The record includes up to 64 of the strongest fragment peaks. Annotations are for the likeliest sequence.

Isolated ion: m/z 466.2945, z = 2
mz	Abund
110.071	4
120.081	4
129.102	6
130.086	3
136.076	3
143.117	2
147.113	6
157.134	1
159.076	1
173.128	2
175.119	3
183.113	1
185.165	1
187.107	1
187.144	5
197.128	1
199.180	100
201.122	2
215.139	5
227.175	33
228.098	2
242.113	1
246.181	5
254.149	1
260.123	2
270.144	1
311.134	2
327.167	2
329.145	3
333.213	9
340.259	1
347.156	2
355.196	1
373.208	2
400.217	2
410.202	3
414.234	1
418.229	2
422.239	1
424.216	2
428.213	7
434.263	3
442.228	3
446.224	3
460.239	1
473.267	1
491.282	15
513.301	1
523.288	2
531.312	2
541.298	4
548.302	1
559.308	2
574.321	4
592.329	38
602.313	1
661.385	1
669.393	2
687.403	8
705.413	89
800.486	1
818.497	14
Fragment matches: 147.11 -> y1+ +K, 246.18 -> y2+ +V, 333.21 -> y3+ +S, 434.26 -> y4+ +T, 491.28 -> y5+ +G, 592.33 -> y6+ +T, 705.41 -> y7+ +I, 818.50 -> y8+ +I, 227.18 -> b2+ +II, 340.26 -> b3+ +I, 129.10 -> y1-H2O+, 130.09 -> y1-NH3+, 473.27 -> y5-H2O+, 574.32 -> y6-H2O+, 687.40 -> y7-H2O+, 800.49 -> y8-H2O+, 199.18 -> a2+, 159.08 -> int TG, 187.11 -> int SV, 187.14 -> int IT-CO, 197.13 -> int IT-H2O, 215.14 -> int IT, 242.11 -> int TGT-H2O, 260.12 -> int TGT, 347.16 -> int TGTS, 373.21 -> int ITGT
Proposed peptide: IIITGTSVK
Est. probability: 99%
Could also be: none in contention
Chemical formula: C42H78N10O13
Share of listed intensity explained: 82%
Cleavages seen: 8 of 8
From protein: TatD-related DNAse (DDB_G0269630, Q55DK1)
Precursor neutral mass: 930.574 Da
Order not fixed by the main ion series: none

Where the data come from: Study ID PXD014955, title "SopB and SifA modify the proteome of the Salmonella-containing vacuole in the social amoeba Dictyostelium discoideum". The study's record names Dictyostelium discoideum and Salmonella enterica subsp. enterica serovar Typhimurium str. 14028S. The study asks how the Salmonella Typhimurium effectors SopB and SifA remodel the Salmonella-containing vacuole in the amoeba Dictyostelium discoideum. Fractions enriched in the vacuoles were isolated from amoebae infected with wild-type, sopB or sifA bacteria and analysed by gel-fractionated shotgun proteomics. Digestion: trypsin. Fragmentation by HCD; spectra measured on Q Exactive.